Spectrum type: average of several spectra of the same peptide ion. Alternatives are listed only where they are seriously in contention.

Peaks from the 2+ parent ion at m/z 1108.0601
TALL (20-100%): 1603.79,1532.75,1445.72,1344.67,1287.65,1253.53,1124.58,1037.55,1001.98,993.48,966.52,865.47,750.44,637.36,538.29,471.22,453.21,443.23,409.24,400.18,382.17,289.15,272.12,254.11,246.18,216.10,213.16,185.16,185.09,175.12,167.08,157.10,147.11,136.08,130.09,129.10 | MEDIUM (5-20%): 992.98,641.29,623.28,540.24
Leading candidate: VLPSSQASTGYSATDIVEYVK
Estimated probability: 99%
PTMs: none; Elemental formula: C98H155N23O35; Theoretical neutral mass: 2214.1056 Da; Bond coverage: 16 of 20; Organism: Escherichia coli
Interpreted peaks: 1001.98 y(19)^2+, 400.18 int PSSQ, 1344.67 y(12), 1532.75 y(14), 471.22 int PSSQA, 1124.58 y(10), 538.29 y(4), 185.09 int PS, 254.11 int PSS-H2O, 185.16 a(2), 1445.72 y(13), 637.36 y(5), 409.24 y(3), 1603.79 y(15), 147.11 y(1), 136.08 imm Y, 246.18 y(2), 213.16 b(2), 1287.65 y(11), 750.44 y(6), 1037.55 y(9), 216.10 int SQ, 157.10 int PS-CO, 966.52 y(8), 993.48 y(19)-NH3^2+, 167.08 int PS-H2O, 272.12 int PSS, 129.10 y(1)-H2O, 865.47 y(7), 130.09 y(1)-NH3, 992.98 y(19)-H2O^2+

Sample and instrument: The sample derives from Escherichia coli. Fragmentation | HCD.